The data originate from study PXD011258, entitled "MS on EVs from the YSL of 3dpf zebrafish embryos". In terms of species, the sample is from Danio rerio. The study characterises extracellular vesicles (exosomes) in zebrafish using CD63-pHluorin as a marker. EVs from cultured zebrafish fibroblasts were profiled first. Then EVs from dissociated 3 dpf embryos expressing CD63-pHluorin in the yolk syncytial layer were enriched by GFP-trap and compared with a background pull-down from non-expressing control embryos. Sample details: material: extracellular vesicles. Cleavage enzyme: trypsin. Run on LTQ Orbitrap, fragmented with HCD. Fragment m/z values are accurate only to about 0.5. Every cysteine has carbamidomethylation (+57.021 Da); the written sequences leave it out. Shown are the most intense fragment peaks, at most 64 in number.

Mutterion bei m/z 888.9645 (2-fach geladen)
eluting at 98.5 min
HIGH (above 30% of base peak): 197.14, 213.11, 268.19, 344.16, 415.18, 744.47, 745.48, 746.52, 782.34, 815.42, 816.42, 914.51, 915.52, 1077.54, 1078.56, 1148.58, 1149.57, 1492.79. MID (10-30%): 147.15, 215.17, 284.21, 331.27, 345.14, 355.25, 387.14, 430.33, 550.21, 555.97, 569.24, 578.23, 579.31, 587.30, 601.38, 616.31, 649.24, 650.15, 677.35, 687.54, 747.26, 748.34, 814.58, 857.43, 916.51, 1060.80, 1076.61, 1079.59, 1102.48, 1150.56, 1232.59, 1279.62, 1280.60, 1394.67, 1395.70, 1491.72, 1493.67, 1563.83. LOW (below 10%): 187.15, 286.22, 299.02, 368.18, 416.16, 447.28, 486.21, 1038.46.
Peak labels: 147.15 = y1; 331.27 = y3; 430.33 = y4; 616.31 = y6; 744.47 = y8; 815.42 = y9; 914.51 = y10; 1077.54 = y11; 1148.58 = y12; 1279.62 = y13; 1394.67 = y14; 1491.72 = y15; 746.52 = y15++; 782.34 = y16++; 215.17 = b2; 286.22 = b3; 1232.59 = b13; 197.14 = b2-H2O; 268.19 = b3-H2O; 187.15 = a2; 355.25 = a4; 745.48 = y8 isotope; 816.42 = y9 isotope; 915.52 = y10 isotope; 1078.56 = y11 isotope
Best hit: ITAPDMAYVAGAAN[Deamidated]VAIK - 98%
Elemental formula: C79H129N19O25S; Theoretical neutral mass: 1775.9128 Da; Mass error: +0.9 ppm; Bonds covered: 14 of 17; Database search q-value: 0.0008; Measured neutral mass: 1775.914 Da